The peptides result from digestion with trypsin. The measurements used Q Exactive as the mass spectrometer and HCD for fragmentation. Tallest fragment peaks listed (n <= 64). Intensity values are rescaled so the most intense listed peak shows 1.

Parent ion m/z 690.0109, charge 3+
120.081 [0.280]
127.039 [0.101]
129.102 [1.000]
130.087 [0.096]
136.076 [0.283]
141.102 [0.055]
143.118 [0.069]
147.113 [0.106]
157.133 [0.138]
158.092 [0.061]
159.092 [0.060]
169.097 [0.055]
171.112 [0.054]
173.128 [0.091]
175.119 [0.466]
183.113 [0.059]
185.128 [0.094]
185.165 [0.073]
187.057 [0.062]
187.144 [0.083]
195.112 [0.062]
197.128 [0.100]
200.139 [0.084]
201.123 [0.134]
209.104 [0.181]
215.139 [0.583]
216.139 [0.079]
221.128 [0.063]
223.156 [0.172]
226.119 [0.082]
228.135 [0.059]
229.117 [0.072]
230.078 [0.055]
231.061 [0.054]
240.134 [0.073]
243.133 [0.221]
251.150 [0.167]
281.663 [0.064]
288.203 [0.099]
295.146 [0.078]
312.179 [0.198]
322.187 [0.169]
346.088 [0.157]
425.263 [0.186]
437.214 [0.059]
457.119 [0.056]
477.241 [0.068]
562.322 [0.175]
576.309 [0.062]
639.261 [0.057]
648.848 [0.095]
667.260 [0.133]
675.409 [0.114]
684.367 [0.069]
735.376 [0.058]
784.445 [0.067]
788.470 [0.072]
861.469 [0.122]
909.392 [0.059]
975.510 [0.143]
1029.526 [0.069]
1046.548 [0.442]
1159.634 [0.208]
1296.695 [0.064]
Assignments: a(2)+ (215.139) | y(1)+ (175.119) | y(9)+ (1046.548) | b(2)+ (243.133) | y(10)+ (1159.634) | y(2)+ (312.179) | y(3)+ (425.263) | y(4)+ (562.322) | IAH internal (322.187) | DDD internal (346.088) | y(8)+ (975.510) | y(7)+ (861.469) | y(5)+ (675.409) | y(11)++ (648.848) | y(12)++ (684.367) | y(9)-NH3+ (1029.526) | y(11)+ (1296.695) | y(4)++ (281.663) | y(1)-NH3+ (158.092) | DIAH internal (437.214) | b(8)+ (909.392)
Putative peptide: LEDDDIAHIANGELHIHR (0.99)
PTMs: none | Chemical formula: C88H138N28O30 | Precursor error: -1.2 ppm | Explained intensity: 43% | Cleavages seen: 12 of 17 | Precursor neutral mass: 2067.011 Da | Cleavage: one end was not made by the enzyme | Order taken from the database: L1-E2, D3-I6, G12-E13